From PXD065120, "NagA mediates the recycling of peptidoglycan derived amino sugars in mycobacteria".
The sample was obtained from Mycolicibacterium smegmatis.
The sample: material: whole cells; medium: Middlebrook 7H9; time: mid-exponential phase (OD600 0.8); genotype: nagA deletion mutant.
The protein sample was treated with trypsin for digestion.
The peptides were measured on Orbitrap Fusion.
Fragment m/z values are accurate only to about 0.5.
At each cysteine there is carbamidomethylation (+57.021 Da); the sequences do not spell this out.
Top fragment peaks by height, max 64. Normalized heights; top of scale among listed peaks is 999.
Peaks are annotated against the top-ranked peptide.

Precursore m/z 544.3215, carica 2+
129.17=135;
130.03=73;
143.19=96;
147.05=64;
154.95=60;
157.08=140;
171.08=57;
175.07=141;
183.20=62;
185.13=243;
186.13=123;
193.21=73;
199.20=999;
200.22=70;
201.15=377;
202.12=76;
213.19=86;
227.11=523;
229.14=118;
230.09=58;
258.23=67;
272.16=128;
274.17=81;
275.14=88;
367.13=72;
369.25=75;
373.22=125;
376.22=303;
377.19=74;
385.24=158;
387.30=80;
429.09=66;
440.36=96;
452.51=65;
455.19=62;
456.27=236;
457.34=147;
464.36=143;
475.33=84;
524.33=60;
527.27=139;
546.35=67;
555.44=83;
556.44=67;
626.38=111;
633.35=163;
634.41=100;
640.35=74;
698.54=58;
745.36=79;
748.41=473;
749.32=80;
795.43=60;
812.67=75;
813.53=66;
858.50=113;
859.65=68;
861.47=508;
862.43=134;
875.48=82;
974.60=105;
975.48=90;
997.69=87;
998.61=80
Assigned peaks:
147.05 y1
275.14 y3
376.22 y4
475.33 y5
546.35 y6
633.35 y7
748.41 y8
861.47 y9
974.60 y10
227.11 b2
455.19 b4
258.23 y3-NH3
524.33 b5-H2O
795.43 b8-H2O
199.20 a2
377.19 y4 iso1
749.32 y8 iso1
862.43 y9 iso1
Leading candidate: ILIDSAVTAGK
Probability correct: 99%
Modified residues: none
Molecular formula: C48H86N12O16
Theoretical neutral mass: 1086.6285 Da
Precursor error: -0.0 ppm
Protein match: NAD-specific glutamate dehydrogenase (gdh, A0R1C2)
Position in protein: 1155-1165
Residues the ladder does not order: A9-G10